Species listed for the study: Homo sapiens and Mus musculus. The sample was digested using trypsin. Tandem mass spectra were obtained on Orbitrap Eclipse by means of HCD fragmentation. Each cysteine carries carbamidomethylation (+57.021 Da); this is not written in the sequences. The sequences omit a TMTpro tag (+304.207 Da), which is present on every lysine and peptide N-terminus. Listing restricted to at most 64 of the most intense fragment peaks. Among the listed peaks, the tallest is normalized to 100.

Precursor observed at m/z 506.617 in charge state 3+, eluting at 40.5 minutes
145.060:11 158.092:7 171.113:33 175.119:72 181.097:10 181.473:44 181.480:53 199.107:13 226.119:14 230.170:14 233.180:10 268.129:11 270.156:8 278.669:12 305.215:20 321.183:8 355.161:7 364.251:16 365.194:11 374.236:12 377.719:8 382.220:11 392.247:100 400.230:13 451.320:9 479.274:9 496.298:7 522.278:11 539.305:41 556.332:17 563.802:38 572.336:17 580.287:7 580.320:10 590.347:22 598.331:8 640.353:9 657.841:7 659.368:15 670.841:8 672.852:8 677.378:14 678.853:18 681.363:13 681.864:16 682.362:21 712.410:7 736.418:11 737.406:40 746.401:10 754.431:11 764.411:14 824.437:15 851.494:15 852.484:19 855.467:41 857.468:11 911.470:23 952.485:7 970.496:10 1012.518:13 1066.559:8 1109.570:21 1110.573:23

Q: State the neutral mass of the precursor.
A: 1516.829 Da [(m/z − 1.00728) × 3].

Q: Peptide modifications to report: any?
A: None.

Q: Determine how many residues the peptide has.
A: The peptide has 11 residues.

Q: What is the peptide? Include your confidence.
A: SPTSSPTPQRR
Confidence: 99%

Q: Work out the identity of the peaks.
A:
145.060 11 ?
158.092 7 y1-NH3
171.113 33 internal-PT-CO
175.119 72 y1
181.097 10 internal-PT-H2O
181.473 44 ?
181.480 53 ?
199.107 13 internal-PT
226.119 14 internal-PQ
230.170 14 ?
233.180 10 ?
268.129 11 ?
270.156 8 y4-NH3++
278.669 12 y4++
305.215 20 intact tag
321.183 8 ?
355.161 7 ?
364.251 16 a1
365.194 11 ?
374.236 12 ?
377.719 8 y6++
382.220 11 internal-PQR
392.247 100 b1
400.230 13 ?
451.320 9 ?
479.274 9 ?
496.298 7 ?
522.278 11 ?
539.305 41 y4-NH3
556.332 17 y4
563.802 38 y10++
572.336 17 b3-H2O
580.287 7 ?
580.320 10 internal-PTPQR
590.347 22 b3
598.331 8 ?
640.353 9 y5-NH3
657.841 7 ?
659.368 15 b4-H2O
670.841 8 ?
672.852 8 ?
677.378 14 b4
678.853 18 ?
681.363 13 ?
681.864 16 ?
682.362 21 ?
712.410 7 ?
736.418 11 y6-H2O
737.406 40 y6-NH3
746.401 10 b5-H2O
754.431 11 y6
764.411 14 b5
824.437 15 y7-NH3
851.494 15 ?
852.484 19 ?
855.467 41 ?
857.468 11 ?
911.470 23 y8-NH3
952.485 7 ?
970.496 10 ?
1012.518 13 y9-NH3
1066.559 8 ?
1109.570 21 y10-NH3
1110.573 23 y10-NH3 isotope

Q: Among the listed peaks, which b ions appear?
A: b1, b3, b4 and b5.

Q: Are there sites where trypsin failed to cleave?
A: 1 (after R10).

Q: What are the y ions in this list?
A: y1, y4, y6 and y10.

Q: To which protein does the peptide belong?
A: Dynamin-1 (DNM1, Q05193, Homo sapiens), residues 774 to 784; number of other genes with the same peptide: 1.